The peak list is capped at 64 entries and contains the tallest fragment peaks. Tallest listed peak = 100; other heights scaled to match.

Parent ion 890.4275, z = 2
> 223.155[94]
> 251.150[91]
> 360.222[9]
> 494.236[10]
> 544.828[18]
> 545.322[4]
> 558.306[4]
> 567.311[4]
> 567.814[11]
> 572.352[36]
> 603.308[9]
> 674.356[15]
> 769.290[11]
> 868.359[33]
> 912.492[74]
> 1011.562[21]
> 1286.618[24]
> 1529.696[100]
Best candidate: HIGADC[+57.0215]DVPAGDIGVGAR, probable
Calculated mass: 1778.8370 Da
Mass error: +1.9 ppm
Matched intensity: 87%
Fragment ions:
ion	m/z
y16	1529.70
a2	223.16
b2	251.15
y10	912.49
y6	572.35
b8	868.36
y13	1286.62
y11	1011.56
b7	769.29
b5	494.24

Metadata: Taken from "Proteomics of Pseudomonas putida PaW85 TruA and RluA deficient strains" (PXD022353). The sample material stems from Pseudomonas putida KT2440. The sample was digested using trypsin. Spectrometer: LTQ Orbitrap XL.